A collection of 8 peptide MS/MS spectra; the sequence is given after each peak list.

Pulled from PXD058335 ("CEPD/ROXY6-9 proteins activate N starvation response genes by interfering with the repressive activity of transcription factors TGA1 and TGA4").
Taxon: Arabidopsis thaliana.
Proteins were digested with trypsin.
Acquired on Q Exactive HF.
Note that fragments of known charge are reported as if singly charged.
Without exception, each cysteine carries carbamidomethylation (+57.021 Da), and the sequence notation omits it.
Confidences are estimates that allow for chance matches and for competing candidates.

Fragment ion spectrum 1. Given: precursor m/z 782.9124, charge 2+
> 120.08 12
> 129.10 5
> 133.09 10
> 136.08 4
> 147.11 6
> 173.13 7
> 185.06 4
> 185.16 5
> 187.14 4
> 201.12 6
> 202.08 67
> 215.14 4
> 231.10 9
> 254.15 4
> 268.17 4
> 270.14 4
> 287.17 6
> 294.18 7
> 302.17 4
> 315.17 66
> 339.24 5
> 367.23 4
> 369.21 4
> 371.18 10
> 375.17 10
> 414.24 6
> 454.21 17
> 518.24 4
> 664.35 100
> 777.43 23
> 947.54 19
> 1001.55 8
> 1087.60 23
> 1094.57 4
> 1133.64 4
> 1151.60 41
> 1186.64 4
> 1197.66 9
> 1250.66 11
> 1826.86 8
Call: SNLVGM(ox)GIIPLCFK 99%
Formula: C70H117N17O19S2
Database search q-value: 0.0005
Observed mass: 1563.810 Da
Stretches of unproven order: S1-N2, G7-I8, P10-L11
Peak identities:
m/z 120.08: imm F
m/z 129.10: y1-H2O
m/z 147.11: y1
m/z 185.06: b2-NH3
m/z 202.08: b2
m/z 287.17: a3
m/z 294.18: y2
m/z 315.17: b3
m/z 371.18: internal PLC
m/z 414.24: b4
m/z 454.21: y3
m/z 664.35: y5
m/z 777.43: y6
m/z 947.54: y8
m/z 1087.60: y10-CH4SO
m/z 1094.57: y9
m/z 1151.60: y10
m/z 1250.66: y11

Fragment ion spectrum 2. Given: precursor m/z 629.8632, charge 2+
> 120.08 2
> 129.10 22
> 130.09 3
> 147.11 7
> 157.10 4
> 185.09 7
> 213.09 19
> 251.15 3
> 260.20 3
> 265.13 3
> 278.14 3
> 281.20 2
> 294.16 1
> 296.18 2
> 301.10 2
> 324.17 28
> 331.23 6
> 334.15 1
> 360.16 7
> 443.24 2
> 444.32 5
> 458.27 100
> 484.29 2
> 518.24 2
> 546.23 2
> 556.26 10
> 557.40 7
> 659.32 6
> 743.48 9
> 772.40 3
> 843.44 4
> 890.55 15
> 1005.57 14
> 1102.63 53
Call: GVPDFWLIALK 99%
Formula: C63H95N13O14
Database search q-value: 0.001
Observed mass: 1257.712 Da
Stretches of unproven order: G1-V2
Peak identities:
m/z 120.08: imm F
m/z 129.10: a2
m/z 130.09: y1-NH3
m/z 147.11: y1
m/z 157.10: b2
m/z 185.09: internal PD-CO
m/z 213.09: internal PD
m/z 260.20: y2
m/z 331.23: y3
m/z 334.15: internal FW
m/z 360.16: internal PDF
m/z 444.32: y4
m/z 484.29: internal WLIA
m/z 546.23: internal PDFW
m/z 557.40: y5
m/z 659.32: internal PDFWL
m/z 743.48: y6
m/z 772.40: internal PDFWLI
m/z 890.55: y7
m/z 1005.57: y8
m/z 1102.63: y9

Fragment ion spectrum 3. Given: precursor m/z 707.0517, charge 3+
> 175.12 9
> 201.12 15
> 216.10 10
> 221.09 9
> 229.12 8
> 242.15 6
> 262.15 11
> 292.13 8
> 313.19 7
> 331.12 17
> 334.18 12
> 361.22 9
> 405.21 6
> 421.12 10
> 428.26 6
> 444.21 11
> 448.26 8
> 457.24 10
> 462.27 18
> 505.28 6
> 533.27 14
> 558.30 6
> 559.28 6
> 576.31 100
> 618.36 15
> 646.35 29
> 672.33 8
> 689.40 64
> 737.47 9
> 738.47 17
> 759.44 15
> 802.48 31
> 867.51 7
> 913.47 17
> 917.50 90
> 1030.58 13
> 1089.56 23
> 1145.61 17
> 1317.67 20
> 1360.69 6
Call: YGLAAGILSQDIDLINTVSR 99%
Formula: C93H155N25O31
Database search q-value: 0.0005
Observed mass: 2118.133 Da
Stretches of unproven order: Y1-G2, A5-G6, S9-Q10
Peak identities:
m/z 175.12: y1
m/z 201.12: internal LS
m/z 216.10: internal SQ
m/z 221.09: b2
m/z 229.12: internal DI
m/z 242.15: internal GLA
m/z 262.15: y2
m/z 313.19: internal GLAA
m/z 331.12: internal SQD
m/z 334.18: b3
m/z 361.22: y3
m/z 405.21: b4
m/z 444.21: internal LSQD
m/z 462.27: y4
m/z 505.28: a6
m/z 533.27: b6
m/z 558.30: y5-H2O
m/z 559.28: y5-NH3
m/z 576.31: y5
m/z 618.36: a7
m/z 646.35: b7
m/z 689.40: y6
m/z 759.44: b8
m/z 802.48: y7
m/z 917.50: y8
m/z 1030.58: y9
m/z 1089.56: b11
m/z 1145.61: y10
m/z 1317.67: b13
m/z 1360.69: y12

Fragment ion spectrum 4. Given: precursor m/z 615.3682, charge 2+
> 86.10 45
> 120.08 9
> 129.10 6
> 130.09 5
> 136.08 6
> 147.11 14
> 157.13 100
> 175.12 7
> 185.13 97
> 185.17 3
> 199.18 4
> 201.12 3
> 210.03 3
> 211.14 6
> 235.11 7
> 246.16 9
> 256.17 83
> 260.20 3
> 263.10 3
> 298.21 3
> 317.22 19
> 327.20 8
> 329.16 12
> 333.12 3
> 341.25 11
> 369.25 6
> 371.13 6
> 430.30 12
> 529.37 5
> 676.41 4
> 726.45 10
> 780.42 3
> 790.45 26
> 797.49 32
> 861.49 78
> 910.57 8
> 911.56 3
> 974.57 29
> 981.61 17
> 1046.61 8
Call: ALAIANM(ox)VLGLK 99%
Formula: C55H100N14O15S
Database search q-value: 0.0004
Observed mass: 1228.722 Da
Stretches of unproven order: A1-L2
Peak identities:
m/z 86.10: imm L/I
m/z 129.10: y1-H2O
m/z 130.09: y1-NH3
m/z 147.11: y1
m/z 157.13: a2
m/z 185.13: b2
m/z 256.17: b3
m/z 260.20: y2
m/z 317.22: y3
m/z 333.12: internal ANM(ox)
m/z 341.25: a4
m/z 369.25: b4
m/z 430.30: y4
m/z 529.37: y5
m/z 676.41: y6
m/z 726.45: y7-CH4SO
m/z 790.45: y7
m/z 797.49: y8-CH4SO
m/z 861.49: y8
m/z 910.57: y9-CH4SO
m/z 974.57: y9
m/z 981.61: y10-CH4SO

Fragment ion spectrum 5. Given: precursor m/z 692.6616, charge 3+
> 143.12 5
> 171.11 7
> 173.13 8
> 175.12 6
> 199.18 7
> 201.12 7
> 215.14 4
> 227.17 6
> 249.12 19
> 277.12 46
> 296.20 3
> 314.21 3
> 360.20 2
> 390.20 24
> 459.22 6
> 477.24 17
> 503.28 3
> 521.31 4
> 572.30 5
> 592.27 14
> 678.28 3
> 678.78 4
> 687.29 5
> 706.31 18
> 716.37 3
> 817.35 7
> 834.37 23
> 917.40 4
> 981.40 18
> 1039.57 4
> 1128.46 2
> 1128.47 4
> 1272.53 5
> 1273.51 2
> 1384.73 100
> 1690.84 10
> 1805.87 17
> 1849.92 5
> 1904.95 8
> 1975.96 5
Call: FEILSLTGSFM(ox)QNDSGGTR 99%
Formula: C88H138N24O32S
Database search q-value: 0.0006
Observed mass: 2074.963 Da
Stretches of unproven order: F1-E2, S5-L6, G8-S9, S15-T18
Peak identities:
m/z 173.13: internal LS-CO
m/z 175.12: y1
m/z 199.18: internal IL-CO
m/z 201.12: internal LS
m/z 215.14: internal LT
m/z 227.17: internal IL
m/z 249.12: a2
m/z 277.12: b2
m/z 296.20: internal ILS-H2O
m/z 314.21: internal ILS
m/z 390.20: b3
m/z 477.24: y5
m/z 503.28: b4
m/z 572.30: b5-H2O
m/z 592.27: y6
m/z 678.28: y13-H2O²⁺
m/z 678.78: y13-NH3²⁺
m/z 687.29: y13²⁺
m/z 706.31: y7
m/z 817.35: y8-NH3
m/z 834.37: y8
m/z 917.40: y9-CH4SO
m/z 981.40: y9
m/z 1128.47: y10
m/z 1272.53: y12

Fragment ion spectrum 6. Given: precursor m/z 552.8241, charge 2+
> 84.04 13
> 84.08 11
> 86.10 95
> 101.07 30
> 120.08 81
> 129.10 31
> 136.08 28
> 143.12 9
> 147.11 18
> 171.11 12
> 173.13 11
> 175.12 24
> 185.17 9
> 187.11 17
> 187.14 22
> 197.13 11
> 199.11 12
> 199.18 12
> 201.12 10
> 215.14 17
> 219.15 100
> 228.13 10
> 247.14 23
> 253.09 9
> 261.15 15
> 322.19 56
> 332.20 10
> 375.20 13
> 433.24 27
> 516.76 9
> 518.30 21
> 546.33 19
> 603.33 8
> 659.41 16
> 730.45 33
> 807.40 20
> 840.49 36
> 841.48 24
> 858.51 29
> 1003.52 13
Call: FVQALLTANK 99%
Formula: C51H85N13O14
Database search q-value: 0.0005
Observed mass: 1103.634 Da
Stretches of unproven order: F1-V2
Peak identities:
m/z 84.04: imm Q-NH3
m/z 84.08: imm K-NH3
m/z 86.10: imm L/I
m/z 101.07: imm Q
m/z 120.08: imm F
m/z 129.10: y1-H2O
m/z 147.11: y1
m/z 187.14: internal LT-CO
m/z 197.13: internal LT-H2O
m/z 215.14: internal LT
m/z 219.15: a2
m/z 228.13: internal VQ
m/z 247.14: b2
m/z 261.15: y2
m/z 332.20: y3
m/z 375.20: b3
m/z 433.24: y4
m/z 546.33: y5
m/z 659.41: y6
m/z 730.45: y7
m/z 840.49: y8-H2O
m/z 841.48: y8-NH3
m/z 858.51: y8

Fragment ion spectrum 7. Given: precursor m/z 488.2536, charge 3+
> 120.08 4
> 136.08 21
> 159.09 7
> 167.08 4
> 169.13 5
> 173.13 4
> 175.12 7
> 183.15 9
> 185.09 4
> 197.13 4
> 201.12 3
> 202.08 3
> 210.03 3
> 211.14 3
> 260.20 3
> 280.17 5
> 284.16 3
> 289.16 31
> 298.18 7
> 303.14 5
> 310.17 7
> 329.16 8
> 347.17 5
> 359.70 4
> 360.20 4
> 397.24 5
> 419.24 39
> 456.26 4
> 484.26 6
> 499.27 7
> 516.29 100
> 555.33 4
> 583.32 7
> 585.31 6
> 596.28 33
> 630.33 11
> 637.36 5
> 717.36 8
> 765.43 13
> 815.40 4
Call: VPSIWYSNPPFR 99%
Formula: C71H99N17O17
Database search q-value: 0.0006
Observed mass: 1461.739 Da
Stretches of unproven order: V1-P2, P10-F11
Peak identities:
m/z 120.08: imm F
m/z 136.08: imm Y
m/z 159.09: imm W
m/z 167.08: internal PS-H2O
m/z 169.13: a2
m/z 173.13: internal SI-CO
m/z 175.12: y1
m/z 185.09: internal PS
m/z 197.13: b2
m/z 201.12: internal SI
m/z 202.08: internal SN
m/z 280.17: internal PSI-H2O
m/z 284.16: b3
m/z 298.18: internal PSI
m/z 397.24: b4
m/z 419.24: y3
m/z 484.26: internal PSIW
m/z 499.27: y4-NH3
m/z 516.29: y4
m/z 555.33: a5
m/z 583.32: b5
m/z 630.33: y5
m/z 717.36: y6
m/z 815.40: b7-H2O

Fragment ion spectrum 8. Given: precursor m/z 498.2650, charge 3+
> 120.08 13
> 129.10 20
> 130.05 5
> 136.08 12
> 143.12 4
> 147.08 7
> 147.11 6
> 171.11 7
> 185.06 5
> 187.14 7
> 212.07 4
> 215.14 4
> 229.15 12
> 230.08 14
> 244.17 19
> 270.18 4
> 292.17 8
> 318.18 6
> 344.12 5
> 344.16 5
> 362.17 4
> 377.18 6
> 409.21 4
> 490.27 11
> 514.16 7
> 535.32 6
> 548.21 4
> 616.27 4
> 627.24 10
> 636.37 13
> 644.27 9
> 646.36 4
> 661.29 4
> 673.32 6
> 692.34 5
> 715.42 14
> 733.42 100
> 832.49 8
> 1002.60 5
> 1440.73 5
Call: DNNFGLVPTYKPK 99%
Formula: C69H105N17O20
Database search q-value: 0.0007
Observed mass: 1491.773 Da
Stretches of unproven order: D1-N2, Y10-K11
Peak identities:
m/z 120.08: imm F
m/z 129.10: y1-H2O
m/z 136.08: imm Y
m/z 143.12: internal GL-CO
m/z 147.11: y1
m/z 171.11: internal GL
m/z 212.07: b2-H2O
m/z 230.08: b2
m/z 244.17: y2
m/z 270.18: internal GLV
m/z 292.17: internal YK
m/z 318.18: internal FGL
m/z 344.12: b3
m/z 344.16: internal PTY-H2O
m/z 362.17: internal PTY
m/z 490.27: internal PTYK
m/z 535.32: y4
m/z 548.21: b5
m/z 636.37: y5
m/z 644.27: b6-NH3
m/z 661.29: b6
m/z 715.42: y6-H2O
m/z 733.42: y6
m/z 832.49: y7
m/z 1002.60: y9